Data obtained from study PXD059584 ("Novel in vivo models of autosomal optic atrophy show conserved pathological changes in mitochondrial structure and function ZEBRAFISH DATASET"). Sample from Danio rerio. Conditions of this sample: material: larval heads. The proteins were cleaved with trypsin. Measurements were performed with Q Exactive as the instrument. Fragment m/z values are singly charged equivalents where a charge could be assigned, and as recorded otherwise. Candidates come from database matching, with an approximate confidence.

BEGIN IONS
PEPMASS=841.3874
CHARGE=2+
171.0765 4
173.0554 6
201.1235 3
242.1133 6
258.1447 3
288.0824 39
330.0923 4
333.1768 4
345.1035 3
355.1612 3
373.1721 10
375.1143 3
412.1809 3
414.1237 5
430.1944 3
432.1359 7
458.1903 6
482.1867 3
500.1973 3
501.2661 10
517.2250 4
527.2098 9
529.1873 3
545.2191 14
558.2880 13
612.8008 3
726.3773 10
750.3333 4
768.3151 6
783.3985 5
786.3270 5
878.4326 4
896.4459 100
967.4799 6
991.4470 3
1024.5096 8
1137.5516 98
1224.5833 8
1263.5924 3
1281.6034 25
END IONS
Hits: {"IGDDGSDGASEYVLQR": "weak, 60%"}
Neutral mass: 1680.760 Da
Annotation: [(1137.5516, "y10"), (288.0824, "internal-GDD"), (1281.6034, "y12"), (545.2191, "b6"), (527.2098, "b6-H2O"), (1224.5833, "y11"), (458.1903, "b5"), (517.2250, "a6"), (345.1035, "internal-GDDG"), (258.1447, "a3"), (375.1143, "internal-DDGS"), (1263.5924, "y12-H2O"), (612.8008, "y11++"), (430.1944, "a5")]